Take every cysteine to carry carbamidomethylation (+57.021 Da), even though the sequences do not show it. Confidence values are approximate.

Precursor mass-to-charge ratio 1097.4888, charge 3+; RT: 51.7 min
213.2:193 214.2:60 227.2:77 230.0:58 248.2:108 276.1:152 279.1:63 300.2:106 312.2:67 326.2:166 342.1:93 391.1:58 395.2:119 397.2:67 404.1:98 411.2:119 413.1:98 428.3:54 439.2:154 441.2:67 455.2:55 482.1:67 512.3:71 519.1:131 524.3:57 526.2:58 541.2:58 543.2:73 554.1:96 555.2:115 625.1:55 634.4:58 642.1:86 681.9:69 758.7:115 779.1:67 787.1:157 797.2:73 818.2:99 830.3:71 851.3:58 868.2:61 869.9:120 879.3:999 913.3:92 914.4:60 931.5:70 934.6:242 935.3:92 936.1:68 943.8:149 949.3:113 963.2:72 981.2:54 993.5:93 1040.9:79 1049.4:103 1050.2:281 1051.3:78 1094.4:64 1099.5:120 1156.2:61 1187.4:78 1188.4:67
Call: YDCDQDALLVLVEPSGPACHTGSYSCFTK
Estimated probability: 0.65
Competing matches: YDCDQDALIVLVEPSGPACHTGSYSCFTK (0.30)
Neutral mass: 3289.445 Da
Ions assigned (best match): 248.2: y(2), 279.1: b(2), 395.2: y(3), 411.2: a(3), 439.2: b(3), 554.1: b(4), 555.2: y(4), 642.1: y(5), 779.1: b(6)-H2O, 787.1: y(14)++, 797.2: b(6), 830.3: y(15)++, 868.2: b(7), 869.9: y(16)-H2O++, 879.3: y(16)++ or b(16)-H2O++, 913.3: y(25)+++, 934.6: y(17)-H2O++, 943.8: y(17)++, 949.3: y(8), 981.2: b(8), 1049.4: y(19)++, 1094.4: b(9), 1099.5: y(20)++, 1187.4: y(10), 1188.4: y(10) M+1

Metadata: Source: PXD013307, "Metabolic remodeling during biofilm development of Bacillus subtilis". The sample derives from Bacillus subtilis subsp. subtilis NCIB 3610 = ATCC 6051 = DSM 10. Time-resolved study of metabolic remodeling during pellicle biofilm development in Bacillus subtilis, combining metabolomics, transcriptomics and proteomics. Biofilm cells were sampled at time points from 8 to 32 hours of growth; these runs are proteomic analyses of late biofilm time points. Sample conditions: strain: NCIB 3610; material: pellicle biofilm cells; time: 28 h. enzyme=trypsin. The fragmentation method was HCD. MS2 resolution: low (0.5 m/z tolerance).